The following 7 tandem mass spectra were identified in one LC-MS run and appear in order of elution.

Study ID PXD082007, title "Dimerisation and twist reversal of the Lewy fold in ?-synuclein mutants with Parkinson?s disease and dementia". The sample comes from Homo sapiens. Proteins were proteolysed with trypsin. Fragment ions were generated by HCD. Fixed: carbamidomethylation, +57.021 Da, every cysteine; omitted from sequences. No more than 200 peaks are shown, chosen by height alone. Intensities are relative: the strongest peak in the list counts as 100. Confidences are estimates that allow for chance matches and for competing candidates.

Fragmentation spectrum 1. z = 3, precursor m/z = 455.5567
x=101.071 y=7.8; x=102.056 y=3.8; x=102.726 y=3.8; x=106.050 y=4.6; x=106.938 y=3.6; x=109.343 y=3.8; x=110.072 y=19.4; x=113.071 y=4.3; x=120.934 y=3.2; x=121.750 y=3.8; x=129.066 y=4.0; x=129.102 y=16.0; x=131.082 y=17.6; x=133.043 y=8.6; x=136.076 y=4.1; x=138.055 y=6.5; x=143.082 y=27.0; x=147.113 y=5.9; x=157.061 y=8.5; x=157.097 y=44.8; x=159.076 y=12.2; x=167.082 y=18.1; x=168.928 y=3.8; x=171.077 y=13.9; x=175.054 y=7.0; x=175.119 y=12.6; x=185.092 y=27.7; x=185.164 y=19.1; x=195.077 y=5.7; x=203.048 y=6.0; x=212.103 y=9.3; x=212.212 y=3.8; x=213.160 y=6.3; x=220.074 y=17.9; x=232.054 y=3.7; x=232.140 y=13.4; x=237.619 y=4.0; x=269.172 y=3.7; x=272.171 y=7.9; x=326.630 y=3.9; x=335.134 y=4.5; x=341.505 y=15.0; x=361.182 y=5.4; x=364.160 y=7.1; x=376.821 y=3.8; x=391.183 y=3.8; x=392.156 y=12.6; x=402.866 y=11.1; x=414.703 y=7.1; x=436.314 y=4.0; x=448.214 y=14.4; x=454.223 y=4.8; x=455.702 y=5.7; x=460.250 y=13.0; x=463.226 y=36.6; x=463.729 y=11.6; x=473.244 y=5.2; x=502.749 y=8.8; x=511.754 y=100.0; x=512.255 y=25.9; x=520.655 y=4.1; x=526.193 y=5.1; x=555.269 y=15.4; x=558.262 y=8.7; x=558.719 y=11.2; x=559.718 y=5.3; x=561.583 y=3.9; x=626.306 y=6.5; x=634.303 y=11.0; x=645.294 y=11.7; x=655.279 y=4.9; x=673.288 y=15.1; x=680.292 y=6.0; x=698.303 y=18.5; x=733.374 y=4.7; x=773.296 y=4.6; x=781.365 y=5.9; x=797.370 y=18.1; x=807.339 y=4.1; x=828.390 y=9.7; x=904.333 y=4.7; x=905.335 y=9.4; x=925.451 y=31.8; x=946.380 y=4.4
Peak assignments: 511.754 (y10++), 463.226 (y9++), 925.451 (y9), 512.255 (y10++ isotope), 110.072 (immonium H), 131.082 (a2), 555.269 (y11++), 460.250 (y4), 175.119 (y1), 159.076 (b2), 463.729 (y9++ isotope), 402.866 (y12+++), 828.390 (y8), 502.749 (y10-H2O++), 272.171 (y2), 414.703 (y8++)
Hits: {"ASPSPPSSGHSTPR": "99%"}
Matched intensity: 37%

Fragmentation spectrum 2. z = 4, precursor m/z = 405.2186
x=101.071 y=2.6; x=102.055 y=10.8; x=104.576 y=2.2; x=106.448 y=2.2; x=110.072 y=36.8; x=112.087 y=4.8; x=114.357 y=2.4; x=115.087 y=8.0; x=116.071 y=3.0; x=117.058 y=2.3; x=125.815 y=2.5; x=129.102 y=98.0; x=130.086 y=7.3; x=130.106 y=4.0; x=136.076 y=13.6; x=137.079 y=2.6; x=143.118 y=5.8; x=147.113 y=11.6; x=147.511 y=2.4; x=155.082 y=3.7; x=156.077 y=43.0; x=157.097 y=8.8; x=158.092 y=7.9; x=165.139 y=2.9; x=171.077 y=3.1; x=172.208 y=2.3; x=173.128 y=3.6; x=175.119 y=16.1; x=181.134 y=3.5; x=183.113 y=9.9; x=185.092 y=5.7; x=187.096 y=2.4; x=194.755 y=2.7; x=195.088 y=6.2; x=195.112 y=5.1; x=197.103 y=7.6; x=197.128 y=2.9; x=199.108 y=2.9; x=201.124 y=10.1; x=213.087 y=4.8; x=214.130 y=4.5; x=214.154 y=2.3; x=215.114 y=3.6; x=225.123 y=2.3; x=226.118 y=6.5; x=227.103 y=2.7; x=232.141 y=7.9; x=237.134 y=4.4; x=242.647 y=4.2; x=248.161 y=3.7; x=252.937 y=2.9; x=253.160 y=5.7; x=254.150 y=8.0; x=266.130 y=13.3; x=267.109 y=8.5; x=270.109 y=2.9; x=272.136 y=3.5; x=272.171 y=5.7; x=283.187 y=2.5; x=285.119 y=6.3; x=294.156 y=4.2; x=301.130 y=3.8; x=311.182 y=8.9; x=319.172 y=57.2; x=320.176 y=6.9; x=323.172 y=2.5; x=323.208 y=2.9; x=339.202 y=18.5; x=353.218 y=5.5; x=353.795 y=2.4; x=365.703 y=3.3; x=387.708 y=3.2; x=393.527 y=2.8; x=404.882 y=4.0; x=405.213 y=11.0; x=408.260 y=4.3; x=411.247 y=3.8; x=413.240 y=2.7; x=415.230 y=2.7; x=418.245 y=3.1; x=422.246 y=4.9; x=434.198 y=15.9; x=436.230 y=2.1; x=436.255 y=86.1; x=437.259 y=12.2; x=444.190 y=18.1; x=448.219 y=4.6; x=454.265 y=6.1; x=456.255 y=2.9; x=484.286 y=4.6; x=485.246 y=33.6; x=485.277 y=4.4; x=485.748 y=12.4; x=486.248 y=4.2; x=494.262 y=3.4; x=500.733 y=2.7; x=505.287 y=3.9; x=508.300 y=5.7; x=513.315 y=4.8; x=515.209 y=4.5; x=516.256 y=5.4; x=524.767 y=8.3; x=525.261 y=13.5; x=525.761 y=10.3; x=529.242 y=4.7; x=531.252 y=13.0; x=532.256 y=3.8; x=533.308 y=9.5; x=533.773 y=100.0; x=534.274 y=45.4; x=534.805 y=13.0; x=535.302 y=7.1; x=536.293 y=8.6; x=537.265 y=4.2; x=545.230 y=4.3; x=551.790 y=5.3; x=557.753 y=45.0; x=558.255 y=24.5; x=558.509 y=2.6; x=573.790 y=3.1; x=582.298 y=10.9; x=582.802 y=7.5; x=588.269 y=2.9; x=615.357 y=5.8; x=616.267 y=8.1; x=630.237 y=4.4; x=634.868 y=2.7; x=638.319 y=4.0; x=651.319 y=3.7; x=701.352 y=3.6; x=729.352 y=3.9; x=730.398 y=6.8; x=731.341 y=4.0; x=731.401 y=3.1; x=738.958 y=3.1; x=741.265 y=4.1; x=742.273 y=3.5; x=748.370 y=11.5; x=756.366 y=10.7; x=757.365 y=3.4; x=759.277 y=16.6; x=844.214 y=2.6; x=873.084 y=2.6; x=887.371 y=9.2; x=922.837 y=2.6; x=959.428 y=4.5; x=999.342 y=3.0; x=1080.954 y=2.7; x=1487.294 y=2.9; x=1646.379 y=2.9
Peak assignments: 533.773 (y10++), 436.255 (b4-H2O), 319.172 (y3), 534.274 (y10++ isotope), 485.246 (y9++), 339.202 (b3-H2O), 175.119 (y1), 434.198 (y4), 525.261 (y10-NH3++), 266.130 (y5++), 531.252 (y5), 534.805 (b10-H2O++), 485.748 (y9++ isotope), 437.259 (b4-H2O isotope), 582.298 (y11++), 102.055 (a1), 756.366 (y7), 525.761 (y10-NH3++ isotope), 201.124 (a2), 533.308 (b5-H2O), 311.182 (int(PGR)), 536.293 (int(PGRPQ)), 524.767 (y10-H2O++), 158.092 (y1-NH3), 232.141 (y2), 582.802 (y11++ isotope), 535.302 (b10-H2O++ isotope), 320.176 (y3 isotope), 226.118 (int(PQ)), 454.265 (b4), 185.092 (int(PD-CO)), 195.112 (int(PP)), 422.246 (b8-H2O++), 112.087 (immonium R-NH3), 213.087 (int(PD)), 448.219 (y8-NH3++), 214.130 (y2-H2O), 486.248 (y9++ 2nd isotope), 505.287 (int(PPPGR)), 532.256 (y5 isotope), 155.082 (int(PG)), 215.114 (y2-NH3), 757.365 (y7 isotope), 573.790 (y11-NH3++), 323.208 (int(KPP)), 101.071 (immonium Q), 323.172 (int(PQP))
Hits: {"EVKPPPGRPQPDSGR via the M+1 peak": "99%"}
Matched intensity: 48%

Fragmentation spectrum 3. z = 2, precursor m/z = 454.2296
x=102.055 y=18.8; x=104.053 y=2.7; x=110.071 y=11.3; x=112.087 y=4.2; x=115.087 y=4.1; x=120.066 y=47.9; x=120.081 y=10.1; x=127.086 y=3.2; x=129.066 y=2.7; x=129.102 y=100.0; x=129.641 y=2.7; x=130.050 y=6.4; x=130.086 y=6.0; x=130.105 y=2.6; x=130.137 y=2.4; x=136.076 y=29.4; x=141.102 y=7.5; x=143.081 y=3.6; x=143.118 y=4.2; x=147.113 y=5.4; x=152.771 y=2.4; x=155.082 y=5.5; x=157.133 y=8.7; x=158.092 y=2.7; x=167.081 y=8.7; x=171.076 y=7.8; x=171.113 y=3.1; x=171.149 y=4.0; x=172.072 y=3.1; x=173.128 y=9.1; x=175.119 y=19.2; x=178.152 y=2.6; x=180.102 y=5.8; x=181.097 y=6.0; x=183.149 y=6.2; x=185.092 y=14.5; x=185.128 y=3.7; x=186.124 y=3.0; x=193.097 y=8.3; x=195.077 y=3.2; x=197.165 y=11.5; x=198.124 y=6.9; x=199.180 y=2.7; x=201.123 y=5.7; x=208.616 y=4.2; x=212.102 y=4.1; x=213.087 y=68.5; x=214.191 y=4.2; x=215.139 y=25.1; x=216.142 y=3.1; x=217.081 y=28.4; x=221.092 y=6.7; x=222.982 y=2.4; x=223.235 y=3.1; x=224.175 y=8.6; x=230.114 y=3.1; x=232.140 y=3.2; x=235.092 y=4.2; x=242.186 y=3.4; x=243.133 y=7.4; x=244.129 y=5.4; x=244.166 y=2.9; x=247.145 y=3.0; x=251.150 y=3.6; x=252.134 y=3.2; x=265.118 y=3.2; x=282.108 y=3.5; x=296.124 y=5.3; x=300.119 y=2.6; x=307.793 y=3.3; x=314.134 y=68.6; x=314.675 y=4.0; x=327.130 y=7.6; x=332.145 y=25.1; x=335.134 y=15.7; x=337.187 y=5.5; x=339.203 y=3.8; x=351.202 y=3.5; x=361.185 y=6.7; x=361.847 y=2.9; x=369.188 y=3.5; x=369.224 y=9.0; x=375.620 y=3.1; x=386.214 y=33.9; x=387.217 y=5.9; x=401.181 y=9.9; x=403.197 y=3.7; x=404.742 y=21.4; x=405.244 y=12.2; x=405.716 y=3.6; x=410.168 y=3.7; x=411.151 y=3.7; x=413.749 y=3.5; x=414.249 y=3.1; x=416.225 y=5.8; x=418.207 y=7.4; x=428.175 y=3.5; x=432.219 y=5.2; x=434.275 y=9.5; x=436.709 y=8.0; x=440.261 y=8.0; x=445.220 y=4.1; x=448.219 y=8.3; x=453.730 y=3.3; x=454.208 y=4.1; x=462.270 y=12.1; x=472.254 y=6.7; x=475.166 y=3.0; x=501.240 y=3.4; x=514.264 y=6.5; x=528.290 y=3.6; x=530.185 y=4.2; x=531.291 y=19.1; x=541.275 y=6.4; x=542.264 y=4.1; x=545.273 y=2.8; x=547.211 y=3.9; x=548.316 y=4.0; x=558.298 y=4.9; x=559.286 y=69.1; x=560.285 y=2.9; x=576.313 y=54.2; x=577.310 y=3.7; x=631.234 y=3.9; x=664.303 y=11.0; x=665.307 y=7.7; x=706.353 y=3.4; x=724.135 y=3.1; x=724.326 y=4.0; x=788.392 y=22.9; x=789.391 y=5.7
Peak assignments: 559.286 (b5-NH3), 314.134 (y3-H2O), 576.313 (b5), 120.066 (y1), 136.076 (immonium Y), 217.081 (y2-H2O), 332.145 (y3), 788.392 (b7), 102.055 (y1-H2O), 335.134 (int(GYN)), 462.270 (b4), 434.275 (a4), 224.175 (b2-H2O), 448.219 (int(IGYN)), 327.130 (int(NPD)), 789.391 (b7 isotope), 337.187 (b6++), 558.298 (b5-H2O), 214.191 (a2), 235.092 (y2), 445.220 (prec-H2O++), 548.316 (a5), 428.175 (y4-H2O), 242.186 (b2), 560.285 (b5-NH3 isotope)
Hits: {"KIGYNPDT": "98%"}
Matched intensity: 37%

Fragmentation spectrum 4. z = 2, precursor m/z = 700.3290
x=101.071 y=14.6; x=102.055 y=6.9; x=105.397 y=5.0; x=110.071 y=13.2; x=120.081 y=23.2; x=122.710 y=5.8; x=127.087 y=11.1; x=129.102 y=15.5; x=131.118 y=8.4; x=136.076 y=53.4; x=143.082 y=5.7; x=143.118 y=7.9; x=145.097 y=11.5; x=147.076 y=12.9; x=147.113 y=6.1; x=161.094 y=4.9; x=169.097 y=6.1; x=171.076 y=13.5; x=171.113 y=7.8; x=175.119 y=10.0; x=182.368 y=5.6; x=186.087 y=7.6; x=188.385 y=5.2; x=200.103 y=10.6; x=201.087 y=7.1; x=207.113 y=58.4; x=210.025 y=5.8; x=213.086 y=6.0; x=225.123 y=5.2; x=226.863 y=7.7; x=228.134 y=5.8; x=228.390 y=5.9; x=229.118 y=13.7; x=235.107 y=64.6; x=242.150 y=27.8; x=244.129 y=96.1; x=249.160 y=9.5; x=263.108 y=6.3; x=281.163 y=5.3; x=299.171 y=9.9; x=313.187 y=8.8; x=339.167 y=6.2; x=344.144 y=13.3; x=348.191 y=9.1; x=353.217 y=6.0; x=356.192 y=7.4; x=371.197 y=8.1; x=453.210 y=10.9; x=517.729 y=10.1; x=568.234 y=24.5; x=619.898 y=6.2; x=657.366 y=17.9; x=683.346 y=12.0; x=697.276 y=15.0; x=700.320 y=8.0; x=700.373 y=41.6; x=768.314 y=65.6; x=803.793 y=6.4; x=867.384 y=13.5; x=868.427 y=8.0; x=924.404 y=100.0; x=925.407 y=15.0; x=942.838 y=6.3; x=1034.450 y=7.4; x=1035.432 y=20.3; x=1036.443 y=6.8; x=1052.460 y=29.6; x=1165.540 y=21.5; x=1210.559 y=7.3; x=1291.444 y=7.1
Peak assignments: 924.404 (y8), 768.314 (y6), 235.107 (b2), 207.113 (a2), 136.076 (immonium Y), 1052.460 (y9), 242.150 (int(LQ)), 568.234 (y4), 1165.540 (y10), 1035.432 (y9-NH3), 925.407 (y8 isotope), 697.276 (y5), 101.071 (immonium Q), 867.384 (y7), 453.210 (y3), 517.729 (y9-H2O++), 299.171 (int(LQG)), 348.191 (b3), 143.118 (int(VA-CO)), 171.113 (int(VA)), 186.087 (int(QG)), 1034.450 (y9-H2O), 356.192 (int(QGVA)), 201.087 (int(AE)), 102.055 (immonium E), 1036.443 (y9-NH3 isotope), 228.134 (int(GVA))
Hits: {"AYLQGVAEDRDY": "99%"}
Matched intensity: 56%

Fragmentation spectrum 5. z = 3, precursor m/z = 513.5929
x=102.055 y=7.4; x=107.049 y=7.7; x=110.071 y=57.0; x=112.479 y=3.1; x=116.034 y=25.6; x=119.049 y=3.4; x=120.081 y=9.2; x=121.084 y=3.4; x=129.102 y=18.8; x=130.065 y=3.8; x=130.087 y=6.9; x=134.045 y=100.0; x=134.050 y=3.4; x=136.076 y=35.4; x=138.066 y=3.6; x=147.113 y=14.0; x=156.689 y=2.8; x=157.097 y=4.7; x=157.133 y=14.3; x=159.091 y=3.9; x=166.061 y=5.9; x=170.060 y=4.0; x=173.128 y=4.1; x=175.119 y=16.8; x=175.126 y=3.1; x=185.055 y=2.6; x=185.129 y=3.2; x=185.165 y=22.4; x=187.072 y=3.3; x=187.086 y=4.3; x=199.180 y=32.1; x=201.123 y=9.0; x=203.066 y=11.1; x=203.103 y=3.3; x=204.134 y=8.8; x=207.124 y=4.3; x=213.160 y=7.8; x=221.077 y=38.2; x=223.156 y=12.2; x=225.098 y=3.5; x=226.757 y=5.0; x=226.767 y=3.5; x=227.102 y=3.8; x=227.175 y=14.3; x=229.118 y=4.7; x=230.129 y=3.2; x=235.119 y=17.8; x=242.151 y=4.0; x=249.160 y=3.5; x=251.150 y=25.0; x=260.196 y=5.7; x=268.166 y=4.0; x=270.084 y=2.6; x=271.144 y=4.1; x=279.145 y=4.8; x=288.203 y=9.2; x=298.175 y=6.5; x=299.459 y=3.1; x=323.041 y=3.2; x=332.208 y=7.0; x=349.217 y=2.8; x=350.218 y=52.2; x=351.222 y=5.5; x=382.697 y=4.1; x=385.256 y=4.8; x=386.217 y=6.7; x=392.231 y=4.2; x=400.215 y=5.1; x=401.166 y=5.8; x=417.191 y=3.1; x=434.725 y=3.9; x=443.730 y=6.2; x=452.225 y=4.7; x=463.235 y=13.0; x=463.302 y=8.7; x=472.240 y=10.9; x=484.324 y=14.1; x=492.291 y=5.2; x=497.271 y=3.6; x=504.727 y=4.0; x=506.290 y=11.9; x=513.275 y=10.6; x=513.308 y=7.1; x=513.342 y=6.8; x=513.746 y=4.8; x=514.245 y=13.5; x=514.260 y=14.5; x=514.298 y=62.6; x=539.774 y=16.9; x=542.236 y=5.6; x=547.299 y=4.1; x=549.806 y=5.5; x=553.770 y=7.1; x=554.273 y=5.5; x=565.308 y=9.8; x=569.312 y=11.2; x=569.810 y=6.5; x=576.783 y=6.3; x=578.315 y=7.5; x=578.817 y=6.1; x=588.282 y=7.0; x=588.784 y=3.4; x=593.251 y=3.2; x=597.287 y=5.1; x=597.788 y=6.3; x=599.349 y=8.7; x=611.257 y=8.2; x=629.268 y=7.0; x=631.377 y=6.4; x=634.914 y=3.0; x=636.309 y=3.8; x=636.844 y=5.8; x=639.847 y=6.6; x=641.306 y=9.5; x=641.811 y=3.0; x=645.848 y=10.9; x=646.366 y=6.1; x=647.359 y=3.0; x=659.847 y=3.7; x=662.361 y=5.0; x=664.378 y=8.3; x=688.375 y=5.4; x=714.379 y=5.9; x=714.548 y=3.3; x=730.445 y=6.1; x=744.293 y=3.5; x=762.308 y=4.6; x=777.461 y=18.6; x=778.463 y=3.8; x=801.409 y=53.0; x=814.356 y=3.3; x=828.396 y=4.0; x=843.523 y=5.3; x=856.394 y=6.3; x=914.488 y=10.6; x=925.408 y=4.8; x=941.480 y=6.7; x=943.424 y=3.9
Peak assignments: 134.045 (y1), 110.071 (immonium H), 350.218 (b3), 221.077 (y2), 136.076 (immonium Y), 116.034 (y1-H2O), 251.150 (int(IH)), 185.165 (a2), 777.461 (b7), 235.119 (int(PH)), 223.156 (int(IH-CO)), 506.290 (b9++), 569.312 (b11-H2O++), 203.066 (y2-H2O), 201.123 (int(LS)), 463.302 (b4), 664.378 (b6), 213.160 (b2), 578.315 (b11++), 629.268 (int(PHSGYS)), 332.208 (b3-H2O), 569.810 (b11-H2O++ isotope), 578.817 (b11++ isotope), 646.366 (b6-H2O), 542.236 (int(PHSGY)), 549.806 (b10++), 351.222 (b3 isotope), 452.225 (int(HLSN)), 762.308 (y7), 207.124 (int(PH-CO)), 173.128 (int(LS-CO)), 778.463 (b7 isotope), 659.847 (b12++), 225.098 (int(HS)), 744.293 (y7-H2O)
Hits: {"VIHLSNLPHSGYSD": "99%"}
Matched intensity: 42%

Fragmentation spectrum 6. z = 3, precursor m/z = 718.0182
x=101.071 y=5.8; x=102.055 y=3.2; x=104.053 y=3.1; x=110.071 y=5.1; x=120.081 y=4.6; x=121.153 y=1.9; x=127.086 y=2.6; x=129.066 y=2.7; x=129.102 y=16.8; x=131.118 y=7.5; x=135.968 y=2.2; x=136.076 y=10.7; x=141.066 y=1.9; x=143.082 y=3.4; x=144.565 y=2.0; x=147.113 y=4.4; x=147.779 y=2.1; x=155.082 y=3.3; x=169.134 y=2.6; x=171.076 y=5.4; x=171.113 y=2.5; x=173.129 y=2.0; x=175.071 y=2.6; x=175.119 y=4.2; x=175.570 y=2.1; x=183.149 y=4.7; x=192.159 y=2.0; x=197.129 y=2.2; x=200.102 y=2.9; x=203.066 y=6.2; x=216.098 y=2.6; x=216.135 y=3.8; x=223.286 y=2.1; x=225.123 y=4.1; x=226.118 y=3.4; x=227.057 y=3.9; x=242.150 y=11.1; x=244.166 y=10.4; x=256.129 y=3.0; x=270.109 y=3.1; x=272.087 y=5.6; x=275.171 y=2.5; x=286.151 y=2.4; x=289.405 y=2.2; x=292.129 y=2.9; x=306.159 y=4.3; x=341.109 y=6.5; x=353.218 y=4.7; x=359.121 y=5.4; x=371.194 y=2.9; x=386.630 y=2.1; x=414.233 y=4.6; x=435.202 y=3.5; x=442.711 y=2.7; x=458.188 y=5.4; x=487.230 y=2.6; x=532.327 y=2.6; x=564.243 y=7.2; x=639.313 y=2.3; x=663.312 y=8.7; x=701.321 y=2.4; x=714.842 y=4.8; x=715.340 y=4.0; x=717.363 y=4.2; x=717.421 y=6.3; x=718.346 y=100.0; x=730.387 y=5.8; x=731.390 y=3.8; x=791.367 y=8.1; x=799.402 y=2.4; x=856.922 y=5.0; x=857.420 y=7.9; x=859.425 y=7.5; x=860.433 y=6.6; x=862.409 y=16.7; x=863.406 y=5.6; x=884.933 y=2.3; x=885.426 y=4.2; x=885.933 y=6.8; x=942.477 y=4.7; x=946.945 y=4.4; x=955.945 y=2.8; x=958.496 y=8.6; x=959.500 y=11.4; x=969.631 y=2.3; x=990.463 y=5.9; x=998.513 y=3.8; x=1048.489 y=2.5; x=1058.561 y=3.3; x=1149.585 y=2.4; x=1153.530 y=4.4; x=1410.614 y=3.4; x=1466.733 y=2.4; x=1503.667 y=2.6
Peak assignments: 862.409 (y7), 242.150 (b2), 136.076 (immonium Y), 663.312 (y5), 791.367 (y6), 564.243 (y4), 990.463 (y8), 101.071 (immonium Q), 863.406 (y7 isotope), 1153.530 (y9), 946.945 (y15-NH3++), 306.159 (y2), 175.119 (y1), 225.123 (b2-NH3), 998.513 (b8), 435.202 (y3), 102.055 (immonium E), 104.053 (immonium M), 371.194 (b3)
Hits: {"LQEIKEQEYQAQVEEMR via the M+1 peak": "99%"}
Matched intensity: 23%

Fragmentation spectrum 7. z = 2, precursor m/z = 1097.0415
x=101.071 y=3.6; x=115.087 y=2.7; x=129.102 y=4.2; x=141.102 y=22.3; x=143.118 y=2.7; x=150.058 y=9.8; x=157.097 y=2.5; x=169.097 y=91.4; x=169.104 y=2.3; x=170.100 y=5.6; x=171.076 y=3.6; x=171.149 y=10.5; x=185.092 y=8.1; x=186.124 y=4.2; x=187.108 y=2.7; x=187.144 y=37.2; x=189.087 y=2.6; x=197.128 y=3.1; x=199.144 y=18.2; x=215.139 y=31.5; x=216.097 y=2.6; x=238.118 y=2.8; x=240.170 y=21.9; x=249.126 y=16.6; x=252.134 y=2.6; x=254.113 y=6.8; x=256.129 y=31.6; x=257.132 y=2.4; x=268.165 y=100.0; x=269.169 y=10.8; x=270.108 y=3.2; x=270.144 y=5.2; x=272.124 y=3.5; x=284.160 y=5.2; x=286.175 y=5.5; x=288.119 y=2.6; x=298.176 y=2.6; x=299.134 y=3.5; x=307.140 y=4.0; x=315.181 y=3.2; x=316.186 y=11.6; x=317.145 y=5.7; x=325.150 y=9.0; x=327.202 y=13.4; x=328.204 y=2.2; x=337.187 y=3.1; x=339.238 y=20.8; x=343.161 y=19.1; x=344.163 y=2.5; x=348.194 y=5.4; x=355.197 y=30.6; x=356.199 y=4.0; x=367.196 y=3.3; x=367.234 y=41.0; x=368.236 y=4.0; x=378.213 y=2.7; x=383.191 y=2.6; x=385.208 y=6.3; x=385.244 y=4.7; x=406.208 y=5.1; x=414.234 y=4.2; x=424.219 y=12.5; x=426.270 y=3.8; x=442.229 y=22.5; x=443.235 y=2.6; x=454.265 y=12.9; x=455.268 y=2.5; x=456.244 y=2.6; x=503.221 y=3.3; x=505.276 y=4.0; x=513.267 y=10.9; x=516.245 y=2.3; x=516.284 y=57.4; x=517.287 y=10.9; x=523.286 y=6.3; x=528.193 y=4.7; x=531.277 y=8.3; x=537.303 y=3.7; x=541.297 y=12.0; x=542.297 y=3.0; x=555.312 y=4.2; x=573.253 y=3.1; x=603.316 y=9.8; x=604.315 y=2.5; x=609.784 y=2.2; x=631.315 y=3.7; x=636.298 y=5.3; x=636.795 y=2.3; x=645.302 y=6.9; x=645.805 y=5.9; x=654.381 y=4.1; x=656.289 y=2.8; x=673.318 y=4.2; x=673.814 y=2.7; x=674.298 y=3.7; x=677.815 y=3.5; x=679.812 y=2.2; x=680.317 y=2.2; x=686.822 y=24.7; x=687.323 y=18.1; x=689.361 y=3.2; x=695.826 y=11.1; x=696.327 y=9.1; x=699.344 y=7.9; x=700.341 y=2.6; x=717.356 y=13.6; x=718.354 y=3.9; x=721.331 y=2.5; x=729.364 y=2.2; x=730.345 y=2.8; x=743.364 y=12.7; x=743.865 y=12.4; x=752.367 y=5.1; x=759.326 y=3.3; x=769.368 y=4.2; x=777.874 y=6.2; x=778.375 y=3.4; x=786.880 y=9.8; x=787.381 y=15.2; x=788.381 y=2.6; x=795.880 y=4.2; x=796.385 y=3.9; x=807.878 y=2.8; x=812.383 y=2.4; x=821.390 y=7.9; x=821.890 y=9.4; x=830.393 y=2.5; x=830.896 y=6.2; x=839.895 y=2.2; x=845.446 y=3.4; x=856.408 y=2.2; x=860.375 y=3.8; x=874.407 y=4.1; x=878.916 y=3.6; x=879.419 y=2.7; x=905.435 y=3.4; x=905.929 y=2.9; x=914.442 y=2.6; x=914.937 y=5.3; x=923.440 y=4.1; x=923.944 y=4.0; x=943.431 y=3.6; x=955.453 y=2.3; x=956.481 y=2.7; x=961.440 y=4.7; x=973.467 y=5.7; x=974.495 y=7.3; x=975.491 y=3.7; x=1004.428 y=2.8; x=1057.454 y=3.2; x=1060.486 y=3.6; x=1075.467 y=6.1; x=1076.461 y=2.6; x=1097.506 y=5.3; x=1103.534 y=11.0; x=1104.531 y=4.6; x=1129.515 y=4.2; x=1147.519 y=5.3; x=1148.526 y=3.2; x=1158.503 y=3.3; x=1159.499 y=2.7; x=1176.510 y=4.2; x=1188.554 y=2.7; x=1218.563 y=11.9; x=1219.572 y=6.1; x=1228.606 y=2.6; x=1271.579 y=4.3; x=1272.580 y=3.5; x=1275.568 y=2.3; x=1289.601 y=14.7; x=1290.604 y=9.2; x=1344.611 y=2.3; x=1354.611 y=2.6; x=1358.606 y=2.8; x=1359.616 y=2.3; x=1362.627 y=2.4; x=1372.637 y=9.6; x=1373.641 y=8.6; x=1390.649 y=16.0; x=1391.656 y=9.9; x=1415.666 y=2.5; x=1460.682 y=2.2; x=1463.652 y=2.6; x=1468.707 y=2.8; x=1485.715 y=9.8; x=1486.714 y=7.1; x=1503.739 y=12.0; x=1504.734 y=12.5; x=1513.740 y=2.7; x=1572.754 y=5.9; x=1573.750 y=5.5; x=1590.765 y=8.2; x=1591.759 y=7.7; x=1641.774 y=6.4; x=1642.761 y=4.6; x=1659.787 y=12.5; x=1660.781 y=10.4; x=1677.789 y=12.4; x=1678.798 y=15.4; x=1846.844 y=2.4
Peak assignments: 268.165 (int(PAV)), 516.284 (y5), 367.234 (int(PAVV)), 187.144 (a2), 256.129 (int(SPA)), 215.139 (b2), 355.197 (int(SPAV)), 686.822 (b12-H2O++), 343.161 (int(SSPA)), 687.323 (b12-H2O++ isotope), 249.126 (y2), 1390.649 (b12), 1678.798 (b15 isotope), 787.381 (b14-H2O++ isotope), 1289.601 (b11), 717.356 (b6), 743.364 (b13-H2O++), 1504.734 (b13 isotope), 1659.787 (b15-H2O), 1677.789 (b15), 743.865 (b13-H2O++ isotope), 1503.739 (b13), 1218.563 (b10), 316.186 (b3), 695.826 (b12++), 1103.534 (b9), 517.287 (y5 isotope), 513.267 (b5-H2O), 269.169 (int(PAV) isotope), 1660.781 (b15-H2O isotope), 1391.656 (b12 isotope), 150.058 (y1), 786.880 (b14-H2O++), 603.316 (y6), 1485.715 (b13-H2O), 1372.637 (b12-H2O), 1290.604 (b11 isotope), 696.327 (b12++ isotope), 1373.641 (b12-H2O isotope), 531.277 (b5), 1590.765 (b14), 699.344 (b6-H2O), 1591.759 (b14 isotope), 974.495 (b8), 1486.714 (b13-H2O isotope), 645.302 (b11++), 254.113 (int(SSP-H2O)), 385.208 (b4-H2O), 830.896 (b15-NH3++), 1219.572 (b10 isotope), 645.805 (b11++ isotope), 1572.754 (b14-H2O), 317.145 (int(TSQ)), 286.175 (int(ATL)), 1573.750 (b14-H2O isotope), 348.194 (y3), 914.937 (b17-NH3++), 636.298 (b11-H2O++), 752.367 (b13++), 1104.531 (b9 isotope), 1271.579 (b11-H2O), 795.880 (b14++), 923.440 (b17++), 923.944 (b17++ isotope), 368.236 (int(PAVV) isotope), 356.199 (int(SPAV) isotope), 796.385 (b14++ isotope), 718.354 (b6 isotope), 975.491 (b8 isotope), 878.916 (b16-H2O++), 101.071 (immonium Q), 1272.580 (b11-H2O isotope), 272.124 (int(SSP)), 299.134 (int(TSQ-H2O)), 845.446 (b7), 503.221 (int(TSQW)), 689.361 (a6), 270.108 (int(DAT-H2O)), 197.128 (b2-H2O), 238.118 (int(SPA-H2O)), 730.345 (y14-NH3++), 879.419 (b16-H2O++ isotope), 956.481 (b8-H2O), 700.341 (b6-H2O isotope), 298.176 (b3-H2O), 914.442 (b17-H2O++), 288.119 (int(DAT)), 344.163 (int(SSPA) isotope), 830.393 (b15-H2O++), 604.315 (y6 isotope), 257.132 (int(SPA) isotope), 636.795 (b11-H2O++ isotope), 609.784 (b10++)
Hits: {"TITSQWKEEDATLSSPAVVM": "99%"}
Matched intensity: 62%